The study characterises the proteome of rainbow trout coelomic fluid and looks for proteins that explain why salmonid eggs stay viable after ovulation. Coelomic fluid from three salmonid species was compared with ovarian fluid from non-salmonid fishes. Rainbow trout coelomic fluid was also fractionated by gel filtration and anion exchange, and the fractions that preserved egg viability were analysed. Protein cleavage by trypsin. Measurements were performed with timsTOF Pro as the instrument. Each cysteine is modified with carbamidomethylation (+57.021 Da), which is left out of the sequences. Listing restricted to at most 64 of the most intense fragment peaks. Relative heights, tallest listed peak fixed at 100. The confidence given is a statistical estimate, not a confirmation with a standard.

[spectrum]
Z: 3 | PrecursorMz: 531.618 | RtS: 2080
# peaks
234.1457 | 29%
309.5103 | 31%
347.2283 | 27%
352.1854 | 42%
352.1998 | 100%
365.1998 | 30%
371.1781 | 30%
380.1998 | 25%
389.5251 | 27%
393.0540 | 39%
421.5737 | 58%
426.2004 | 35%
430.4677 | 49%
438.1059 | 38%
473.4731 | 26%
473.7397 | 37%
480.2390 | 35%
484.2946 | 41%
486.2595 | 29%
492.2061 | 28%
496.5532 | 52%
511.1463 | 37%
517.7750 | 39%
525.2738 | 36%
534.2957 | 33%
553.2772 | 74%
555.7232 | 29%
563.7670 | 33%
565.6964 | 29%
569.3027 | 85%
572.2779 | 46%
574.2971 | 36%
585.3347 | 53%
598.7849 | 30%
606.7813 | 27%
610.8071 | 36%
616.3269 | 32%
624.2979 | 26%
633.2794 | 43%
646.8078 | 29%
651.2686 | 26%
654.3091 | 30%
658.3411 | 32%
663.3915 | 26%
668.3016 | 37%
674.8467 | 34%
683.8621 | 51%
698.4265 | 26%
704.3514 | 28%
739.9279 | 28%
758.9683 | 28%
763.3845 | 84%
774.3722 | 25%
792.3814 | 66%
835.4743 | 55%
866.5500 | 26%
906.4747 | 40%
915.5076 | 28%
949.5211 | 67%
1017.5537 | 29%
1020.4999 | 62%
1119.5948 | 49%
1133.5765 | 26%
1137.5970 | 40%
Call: NLDLSTNHITHISK [secure, 99%]
Elemental formula: C68H113N21O23
Backbone bonds with an ion: 8 of 13
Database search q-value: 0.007
Protein match: Vasorin a (LOC116042877, A0A8C9WWI9)
Position in protein: 99-112
Neutral mass: 1591.832 Da
Residues whose order the peaks leave open: N1-L4, S5-T6, S13-K14
Fragment ions:
y2 234.1457
y3 347.2283
int. HIT 352.1998
y4 484.2946
b5-H2O 525.2738
y10++ 569.3027
y5 585.3347
y12-NH3++ 674.8467
y6 698.4265
y7 835.4743
y8 949.5211
y10-H2O 1119.5948
y10 1137.5970